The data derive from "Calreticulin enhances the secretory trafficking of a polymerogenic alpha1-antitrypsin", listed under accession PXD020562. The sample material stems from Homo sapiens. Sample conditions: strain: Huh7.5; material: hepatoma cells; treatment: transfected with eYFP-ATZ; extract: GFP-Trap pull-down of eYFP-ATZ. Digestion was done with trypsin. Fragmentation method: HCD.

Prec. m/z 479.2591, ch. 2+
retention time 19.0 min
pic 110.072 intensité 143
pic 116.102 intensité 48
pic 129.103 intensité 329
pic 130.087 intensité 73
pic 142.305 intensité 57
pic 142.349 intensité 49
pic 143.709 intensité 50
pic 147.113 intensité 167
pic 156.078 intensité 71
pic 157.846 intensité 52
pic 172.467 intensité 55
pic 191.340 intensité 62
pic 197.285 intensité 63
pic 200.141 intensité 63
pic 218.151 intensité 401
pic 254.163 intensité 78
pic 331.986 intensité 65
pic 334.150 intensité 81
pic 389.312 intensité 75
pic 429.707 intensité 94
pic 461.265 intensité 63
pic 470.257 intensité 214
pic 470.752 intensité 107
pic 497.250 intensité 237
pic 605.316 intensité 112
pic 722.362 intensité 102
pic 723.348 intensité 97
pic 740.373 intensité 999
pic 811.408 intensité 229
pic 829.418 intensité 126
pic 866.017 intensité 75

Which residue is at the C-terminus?
K, that is, lysine.

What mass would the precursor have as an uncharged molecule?
956.504 Da. Working: subtract the proton mass 1.00728 from the m/z, then multiply by 2.

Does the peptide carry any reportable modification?
Nope.

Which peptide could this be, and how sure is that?
RPQDKDAK
Match confidence: firm, 98%

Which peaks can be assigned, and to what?
- y1-H2O, 129.103
- y1-NH3, 130.087
- y1, 147.113
- y2-H2O, 200.141
- y2, 218.151
- b2, 254.163
- precursor-H2O^2, 470.257
- precursor-NH3^2, 470.752
- b4, 497.250
- b6-H2O, 722.362
- b6-NH3, 723.348
- b6, 740.373
- b7, 811.408

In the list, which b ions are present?
b2, b4, b6 and b7.